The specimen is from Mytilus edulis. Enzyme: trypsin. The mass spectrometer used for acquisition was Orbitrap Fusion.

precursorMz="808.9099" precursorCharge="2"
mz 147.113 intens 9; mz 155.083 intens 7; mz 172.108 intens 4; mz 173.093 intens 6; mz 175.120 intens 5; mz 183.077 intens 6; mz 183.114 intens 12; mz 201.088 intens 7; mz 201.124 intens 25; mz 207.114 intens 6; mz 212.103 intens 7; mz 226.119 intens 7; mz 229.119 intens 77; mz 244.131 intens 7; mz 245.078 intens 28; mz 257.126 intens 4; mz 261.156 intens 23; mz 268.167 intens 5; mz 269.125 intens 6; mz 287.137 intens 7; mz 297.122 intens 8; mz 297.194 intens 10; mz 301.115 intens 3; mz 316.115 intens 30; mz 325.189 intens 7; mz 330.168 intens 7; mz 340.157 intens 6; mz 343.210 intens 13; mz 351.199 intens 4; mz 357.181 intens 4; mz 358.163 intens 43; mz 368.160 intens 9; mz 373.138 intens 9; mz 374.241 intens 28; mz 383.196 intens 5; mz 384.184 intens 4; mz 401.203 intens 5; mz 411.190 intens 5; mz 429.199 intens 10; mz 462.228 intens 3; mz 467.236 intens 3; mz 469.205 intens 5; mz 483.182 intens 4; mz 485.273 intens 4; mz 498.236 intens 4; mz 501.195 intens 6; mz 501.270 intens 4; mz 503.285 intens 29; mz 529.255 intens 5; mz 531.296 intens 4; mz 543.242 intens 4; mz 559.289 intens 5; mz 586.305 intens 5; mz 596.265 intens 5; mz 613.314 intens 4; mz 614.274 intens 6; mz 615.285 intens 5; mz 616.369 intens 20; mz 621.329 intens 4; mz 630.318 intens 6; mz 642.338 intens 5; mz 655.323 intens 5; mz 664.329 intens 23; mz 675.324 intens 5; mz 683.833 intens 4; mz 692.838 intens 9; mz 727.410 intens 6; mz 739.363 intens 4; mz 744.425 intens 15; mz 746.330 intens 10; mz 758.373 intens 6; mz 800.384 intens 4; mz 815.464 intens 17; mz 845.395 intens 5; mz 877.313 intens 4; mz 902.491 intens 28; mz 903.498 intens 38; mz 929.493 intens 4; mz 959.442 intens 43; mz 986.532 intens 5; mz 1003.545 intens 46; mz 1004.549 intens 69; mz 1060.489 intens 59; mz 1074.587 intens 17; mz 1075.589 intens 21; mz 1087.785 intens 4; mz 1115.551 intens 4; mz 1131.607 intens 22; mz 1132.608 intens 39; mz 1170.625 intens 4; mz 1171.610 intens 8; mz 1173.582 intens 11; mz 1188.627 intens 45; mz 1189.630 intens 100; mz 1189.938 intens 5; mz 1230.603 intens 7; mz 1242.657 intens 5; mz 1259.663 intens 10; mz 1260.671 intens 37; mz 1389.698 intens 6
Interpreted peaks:
147.113  y1+ +K
261.156  y2+ +N
374.241  y3+ +L
503.285  y4+ +E
616.369  y5+ +I
744.425  y6+ +Q
815.464  y7+ +A
902.491  y8+ +S
1003.545  y9+ +T
1074.587  y10+ +A
1131.607  y11+ +G
1188.627  y12+ +G
1259.663  y13+ +A
229.119  b2+ +LD
358.163  b3+ +E
429.199  b4+ +A
543.242  b6+ +GG
614.274  b7+ +A
244.131  y2-NH3+
485.273  y4-H2O+
1170.625  y12-H2O+
586.305  y12-NH3++
621.329  y13-H2O++
411.190  b4-H2O+
596.265  b7-H2O+
201.124  a2+
330.168  a3+
401.203  a4+
155.083  internal AT-H2O
173.093  internal AT
183.077  internal EA-H2O
201.088  internal EA
245.078  internal DE
257.126  internal AGGA
269.125  internal SAQ-H2O
287.137  internal SAQ
316.115  internal DEA
357.181  internal ELN
373.138  internal DEAG
1075.589  y10+ M+1
Potential peptides:
#1 LDEAGGATSAQIELNK (prob. 99%)
PTMs: none
Theoretical neutral mass: 1615.8053 Da
Bond coverage: 14 of 15
Stretches of unproven order: L1-D2